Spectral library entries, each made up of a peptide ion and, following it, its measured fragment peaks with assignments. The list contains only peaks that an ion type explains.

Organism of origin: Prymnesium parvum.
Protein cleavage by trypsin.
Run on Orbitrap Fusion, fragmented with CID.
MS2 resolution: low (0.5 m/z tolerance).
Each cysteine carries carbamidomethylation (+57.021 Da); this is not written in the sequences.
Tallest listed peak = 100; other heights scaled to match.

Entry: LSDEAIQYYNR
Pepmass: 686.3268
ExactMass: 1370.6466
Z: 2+
mz: [272.15, 289.15, 298.17, 316.15, 417.27, 427.18, 445.20, 452.27, 488.30, 498.21, 516.26, 586.22, 611.37, 615.25, 629.27, 677.35, 726.28, 743.42, 757.34, 839.37, 856.47, 857.43, 920.50, 927.46, 1056.49, 1083.57, 1171.59, 1197.68]
I: [3, 9, 100, 5, 7, 4, 4, 27, 16, 10, 21, 8, 7, 48, 35, 40, 3, 66, 16, 4, 35, 4, 11, 20, 6, 6, 12, 4]
label: ["y2-NH3", "y2", "b3-H2O", "b3", "a4", "b4-H2O", "b4", "y3", "a5", "b5-H2O", "b5", "y9^2", "b6-H2O", "y4", "b6", "precursor-H2O^2", "y5-NH3", "y5", "b7", "y6-NH3", "y6", "y6 isotope", "b8", "y7", "y8", "b9", "y9", "b10"]
Estimated confidence: near certain

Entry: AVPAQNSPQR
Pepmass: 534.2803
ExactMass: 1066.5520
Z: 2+
mz: [400.27, 440.30, 449.23, 525.28, 897.45]
I: [2, 2, 100, 6, 9]
label: ["y3", "y8-H2O^2", "y8^2 or b5-H2O", "precursor-H2O^2", "y8"]
Estimated confidence: near certain

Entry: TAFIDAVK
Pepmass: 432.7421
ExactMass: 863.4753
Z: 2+
mz: [145.12, 173.09, 317.20, 320.21, 346.67, 423.75, 545.35, 692.41]
I: [20, 35, 3, 8, 6, 10, 14, 100]
label: ["a2", "b2", "y3", "b3", "y6^2", "precursor-H2O^2", "y5", "y6"]
Estimated confidence: near certain

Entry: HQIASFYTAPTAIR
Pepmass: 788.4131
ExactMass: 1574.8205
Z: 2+
mz: [249.07, 266.14, 361.16, 379.21, 450.21, 519.30, 537.31, 557.38, 558.44, 628.40, 629.30, 666.33, 684.30, 719.98, 729.54, 779.90, 847.45, 892.47, 893.44, 1019.48, 1039.65, 1126.58, 1127.60, 1197.66, 1198.69, 1310.70, 1401.66]
I: [10, 40, 26, 20, 13, 8, 9, 54, 12, 24, 9, 14, 12, 16, 30, 69, 18, 55, 15, 15, 19, 46, 14, 68, 38, 100, 15]
label: ["b2-NH3", "b2", "b3-H2O", "b3", "b4", "b5-H2O", "b5", "y5", "y5 isotope", "y6", "y6 isotope", "b6-H2O", "b6", "y13^2", "y7", "precursor-H2O^2", "b7", "y8", "y8 isotope", "b9", "y9", "y10", "y10 isotope", "y11", "y11 isotope", "y12", "b13"]
Estimated confidence: near certain